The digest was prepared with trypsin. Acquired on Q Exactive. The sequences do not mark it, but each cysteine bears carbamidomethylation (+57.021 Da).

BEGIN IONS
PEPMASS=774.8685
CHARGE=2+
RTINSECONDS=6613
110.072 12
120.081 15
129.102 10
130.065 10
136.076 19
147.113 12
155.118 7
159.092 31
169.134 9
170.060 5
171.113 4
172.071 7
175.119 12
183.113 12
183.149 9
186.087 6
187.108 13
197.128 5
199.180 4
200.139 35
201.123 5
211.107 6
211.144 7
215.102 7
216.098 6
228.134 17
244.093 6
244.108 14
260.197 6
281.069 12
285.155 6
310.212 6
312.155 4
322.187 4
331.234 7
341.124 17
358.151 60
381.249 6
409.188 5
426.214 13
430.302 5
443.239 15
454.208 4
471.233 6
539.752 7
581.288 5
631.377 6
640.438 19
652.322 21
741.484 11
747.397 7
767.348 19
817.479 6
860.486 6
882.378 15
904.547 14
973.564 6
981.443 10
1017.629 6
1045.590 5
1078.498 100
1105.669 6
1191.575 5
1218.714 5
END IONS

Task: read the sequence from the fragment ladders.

Precursor m/z = 774.8685, charge = 2+, neutral mass = 1547.722 Da.

y ions: C-terminus first, starting mass water plus a proton (19.018):
y1 175.119: +156.101 = R
y2 322.187: +147.068 = F
y4 581.288: +259.101 = possibly C(+57.02) + V, or M + Q (order not shown)
y5 652.322: +71.034 = A
y6 767.348: +115.026 = D
y7 882.378: +115.030 = D
y8 981.443: +99.065 = V
y9 1078.498: +97.055 = P
y10 1191.575: +113.077 = L/I
Gap between the last y ion and the whole peptide (MH+): 357.15 = a gap of unknown composition

With a proton (1.007) as the starting point, the b ladder from the N-terminus reads:
b2 244.108: +243.101 = possibly D + Q, or E + N, or G + W (order not shown)
b3 358.151: +114.043 = N
b4 471.233: +113.082 = L/I

So far the sequence reads (243.101 Da)NLPVDDA(259.101 Da)FR, with masses in place of the unread parts. L is written for L/I.

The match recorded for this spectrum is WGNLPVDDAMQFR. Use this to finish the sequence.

243.101: WG, 243.101 by calculation
259.101: MQ, 259.099 by calculation
The whole peptide comes to 1547.719 Da, against 1547.722 measured.

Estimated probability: 99%
Ion assignments: {"120.081": "imm. F", "159.092": "imm. W", "169.134": "int. PV-CO", "172.071": "int. GN", "175.119": "y1", "183.149": "int. LP-CO", "187.108": "int. VD-CO", "197.128": "int. PV", "211.144": "int. LP", "215.102": "int. VD", "244.108": "b2", "285.155": "int. GNL", "310.212": "int. LPV", "312.155": "int. PVD", "322.187": "y2", "341.124": "b3-NH3", "358.151": "b3", "443.239": "a4", "454.208": "b4-NH3", "471.233": "b4", "539.752": "y9 2+", "581.288": "y4", "652.322": "y5", "767.348": "y6", "882.378": "y7", "981.443": "y8", "1078.498": "y9", "1191.575": "y10"}
Probably co-isolated: NLTNSLYTPIVALK, charge 2, m/z 773.95; its peaks: y1 147.113, b2 228.134, y2 260.197, y3 331.234, y4 430.302, y6 640.438, y7 741.484, y8 904.547, y9 1017.629, y11 1218.714